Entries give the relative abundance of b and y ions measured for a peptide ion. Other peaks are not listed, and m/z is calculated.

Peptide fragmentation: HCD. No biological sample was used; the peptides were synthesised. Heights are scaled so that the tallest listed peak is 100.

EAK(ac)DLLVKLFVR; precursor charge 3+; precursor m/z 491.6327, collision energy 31
175.119,15.0 y1+
201.087,1.0 b2+
267.674,1.0 y4++
274.187,9.0 y2+
331.721,36.0 y5++
371.193,3.0 b3+
381.255,17.0 y6++
421.256,51.0 y3+
437.797,33.0 y7++
494.339,34.0 y8++
534.340,96.0 y4+
551.853,100.0 y9++
599.304,2.0 b5+
636.906,62.0 y10++
662.435,83.0 y5+
672.424,12.0 y11++
712.388,1.0 b6+
761.503,49.0 y6+
874.587,18.0 y7+
987.671,6.0 y8+
1102.698,5.0 y9+

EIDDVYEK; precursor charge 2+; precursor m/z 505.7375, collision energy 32
147.113,34.0 y1+
243.134,5.0 b2+
276.155,36.0 y2+
439.219,79.0 y3+
538.287,40.0 y4+
653.314,34.0 y5+
768.341,100.0 y6+
881.425,4.0 y7+

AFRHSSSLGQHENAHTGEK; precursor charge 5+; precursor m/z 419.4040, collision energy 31
147.113,59.0 y1+
217.616,6.0 y4++
219.113,4.0 b2+
256.640,48.0 b4++
276.155,11.0 y2+
300.156,36.0 b5++
321.664,6.0 y6++
333.177,58.0 y3+
341.493,12.0 y9+++
343.672,20.0 b6++
375.214,50.0 b3+
378.685,23.0 y7++
387.188,41.0 b7++
403.535,13.0 b11+++
434.225,100.0 y4+
440.881,14.0 y12+++
443.207,5.0 y8++
443.730,14.0 b8++
446.550,18.0 b12+++
469.892,4.0 y13+++
472.241,30.0 b9++
484.564,27.0 b13+++
508.243,13.0 b14+++
511.736,52.0 y9++
512.273,45.0 b4+
536.270,27.0 b10++
571.283,25.0 y5+
599.305,5.0 b5+
604.276,49.0 y11++
642.321,13.0 y6+
660.818,18.0 y12++
669.321,18.0 b12++
686.337,4.0 b6+
704.334,11.0 y13++
726.342,37.0 b13++
747.850,4.0 y14++
756.363,26.0 y7+
761.861,11.0 b14++
773.369,14.0 b7+
885.406,16.0 y8+
943.474,15.0 b9+
1022.465,9.0 y9+
1071.533,5.0 b10+

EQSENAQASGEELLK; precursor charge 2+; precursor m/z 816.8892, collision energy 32
147.113,23.0 y1+
258.108,28.0 b2+
260.197,25.0 y2+
345.140,12.0 b3+
373.281,20.0 y3+
474.183,7.0 b4+
502.324,20.0 y4+
588.226,2.0 b5+
631.366,8.0 y5+
659.263,9.0 b6+
688.388,37.0 y6+
775.420,74.0 y7+
787.322,4.0 b7+
846.457,100.0 y8+
974.515,42.0 y9+
1045.552,47.0 y10+
1159.595,42.0 y11+
1288.638,15.0 y12+
1375.670,48.0 y13+